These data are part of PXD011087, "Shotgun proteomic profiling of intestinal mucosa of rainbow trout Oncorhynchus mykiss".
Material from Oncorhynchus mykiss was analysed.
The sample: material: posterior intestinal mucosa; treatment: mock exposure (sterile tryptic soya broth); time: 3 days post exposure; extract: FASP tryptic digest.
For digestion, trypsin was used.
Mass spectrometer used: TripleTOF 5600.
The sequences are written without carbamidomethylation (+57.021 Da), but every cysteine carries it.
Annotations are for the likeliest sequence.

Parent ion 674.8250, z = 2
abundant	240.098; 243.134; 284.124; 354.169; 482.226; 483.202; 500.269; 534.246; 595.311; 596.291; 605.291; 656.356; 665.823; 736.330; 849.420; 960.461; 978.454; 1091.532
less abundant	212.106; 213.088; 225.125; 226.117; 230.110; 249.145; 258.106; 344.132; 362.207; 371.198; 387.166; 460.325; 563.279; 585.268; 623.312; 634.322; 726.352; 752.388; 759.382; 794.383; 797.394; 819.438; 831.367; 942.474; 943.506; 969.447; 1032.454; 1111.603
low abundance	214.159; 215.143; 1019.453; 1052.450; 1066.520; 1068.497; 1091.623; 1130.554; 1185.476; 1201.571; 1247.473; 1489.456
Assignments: y3 +TNK = 362.207; y5 +GD = 534.246; y6 +A = 605.291; y7 +M = 736.330; y8 +L = 849.420; y9 +E = 978.454; y10 +L = 1091.532; b2 +QE = 258.106; b3 +L = 371.198; y9-18 = 960.461; b2-18 = 240.098; b3-17 = 354.169; b4-18 = 482.226; b4-17 = 483.202; b5-18 = 595.311; b5-17 = 596.291; b6-18 = 726.352; b7-18 = 797.394; b9-18 = 969.447; a2 = 230.110; prec-18^2 = 665.823; int(EL-18) = 225.125; int(EL) = 243.134
Plausible peptides:
* QELELMAGDTNK | 0.99
Modifications: none; Chemical formula: C55H93N15O22S; Calculated mass: 1347.6340 Da; Matched intensity: 63%; Backbone bonds with an ion: 7 of 11; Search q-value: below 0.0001; Observed mass: 1347.635 Da; Stretches of unproven order: Q1-E2, G8-D9, T10-K12